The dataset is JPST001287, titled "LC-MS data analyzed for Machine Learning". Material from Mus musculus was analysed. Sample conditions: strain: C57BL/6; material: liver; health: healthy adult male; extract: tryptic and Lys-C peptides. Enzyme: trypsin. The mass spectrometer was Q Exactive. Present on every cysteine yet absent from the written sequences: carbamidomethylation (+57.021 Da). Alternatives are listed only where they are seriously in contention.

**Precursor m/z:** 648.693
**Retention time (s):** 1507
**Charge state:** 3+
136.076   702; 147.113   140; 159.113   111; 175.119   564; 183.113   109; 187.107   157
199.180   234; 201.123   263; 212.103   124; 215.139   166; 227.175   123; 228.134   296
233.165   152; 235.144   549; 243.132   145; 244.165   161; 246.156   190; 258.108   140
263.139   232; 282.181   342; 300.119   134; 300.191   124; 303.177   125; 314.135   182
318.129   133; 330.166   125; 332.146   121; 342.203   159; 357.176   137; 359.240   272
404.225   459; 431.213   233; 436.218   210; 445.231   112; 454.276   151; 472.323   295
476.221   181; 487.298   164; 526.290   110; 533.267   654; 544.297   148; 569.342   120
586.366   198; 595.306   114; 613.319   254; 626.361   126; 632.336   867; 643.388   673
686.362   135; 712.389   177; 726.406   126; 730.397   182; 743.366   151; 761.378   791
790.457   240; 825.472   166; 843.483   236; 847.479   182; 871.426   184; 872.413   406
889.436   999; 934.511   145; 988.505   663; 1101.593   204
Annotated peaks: 175.12 y1 +R; 303.18 y2 +Q; 404.23 y3 +T; 533.27 y4 +E; 632.34 y5 +V; 761.38 y6 +E; 889.44 y7 +Q; 988.51 y8 +V; 1101.59 y9 +I; 187.11 b2 +VS; 300.19 b3 +L; 730.40 b7; 843.48 b8 +L; 743.37 y6-H2O; 871.43 y7-H2O; 872.41 y7-NH3; 436.22 y7-H2O++; 282.18 b3-H2O; 712.39 b7-H2O; 825.47 b8-H2O; 159.11 a2; 183.11 int(SL-H2O); 199.18 int(LI-CO); 201.12 int(SL); 215.14 int(IT); 227.18 int(LI); 228.13 int(VQ); 243.13 int(EL); 258.11 int(QE); 300.12 int(TSE-H2O); 318.13 int(TSE); 330.17 int(SEL); 357.18 int(VQE); 431.21 int(ITSE)
Peptide candidates:
* VSLITSELIVQEVETQR [firm]
Mods: none; Formula: C84H146N22O30; Matched intensity: 61%; Bond coverage: 12 of 16; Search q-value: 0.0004; Observed mass: 1943.057 Da; Order not fixed by the main ion series: V1-S2, I4-E7